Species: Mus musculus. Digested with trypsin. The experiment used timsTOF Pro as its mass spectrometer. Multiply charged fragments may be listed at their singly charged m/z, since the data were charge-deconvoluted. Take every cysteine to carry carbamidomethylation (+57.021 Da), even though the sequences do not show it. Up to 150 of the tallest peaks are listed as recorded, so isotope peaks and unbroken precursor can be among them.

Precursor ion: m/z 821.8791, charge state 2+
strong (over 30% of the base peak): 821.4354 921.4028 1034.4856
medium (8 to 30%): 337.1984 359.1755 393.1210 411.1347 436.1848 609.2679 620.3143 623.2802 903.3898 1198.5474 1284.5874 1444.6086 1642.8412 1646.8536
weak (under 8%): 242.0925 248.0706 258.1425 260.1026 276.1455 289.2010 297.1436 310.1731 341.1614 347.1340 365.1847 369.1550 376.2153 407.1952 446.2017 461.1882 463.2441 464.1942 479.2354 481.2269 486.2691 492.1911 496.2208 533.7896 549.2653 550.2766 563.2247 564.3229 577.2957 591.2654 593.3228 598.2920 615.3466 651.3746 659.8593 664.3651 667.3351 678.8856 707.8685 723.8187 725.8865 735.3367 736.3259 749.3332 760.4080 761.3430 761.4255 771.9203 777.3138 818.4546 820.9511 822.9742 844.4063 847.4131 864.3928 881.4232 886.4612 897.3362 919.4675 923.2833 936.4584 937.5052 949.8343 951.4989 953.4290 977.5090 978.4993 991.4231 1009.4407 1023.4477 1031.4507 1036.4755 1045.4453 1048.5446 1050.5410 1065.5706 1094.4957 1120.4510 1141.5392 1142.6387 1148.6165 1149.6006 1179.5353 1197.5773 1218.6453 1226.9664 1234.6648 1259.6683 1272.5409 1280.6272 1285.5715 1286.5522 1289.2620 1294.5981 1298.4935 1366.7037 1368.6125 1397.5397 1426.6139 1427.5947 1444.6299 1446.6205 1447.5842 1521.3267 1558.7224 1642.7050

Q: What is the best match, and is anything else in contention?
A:
  VVCSYLGEN(deam)ALCEK 0.99

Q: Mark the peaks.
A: 436.1848 [y3], 549.2653 [y4], 620.3143 [y5], 735.3367 [y6], 864.3928 [y7], 921.4028 [y8], 1034.4856 [y9], 1284.5874 [y11], 1444.6086 [y12], 359.1755 [b3], 446.2017 [b4], 609.2679 [b5], 1023.4477 [b9], 1094.4957 [b10], 258.1425 [y2-H2O], 903.3898 [y8-H2O], 1179.5353 [y10-H2O], 1426.6139 [y12-H2O], 1427.5947 [y12-NH3], 341.1614 [b3-H2O], 591.2654 [b5-H2O], 248.0706 [int. CS], 393.1210 [int. CSY-H2O], 411.1347 [int. CSY]

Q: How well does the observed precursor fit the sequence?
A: From the calculated m/z, 821.8762, an error of +3.5 ppm follows.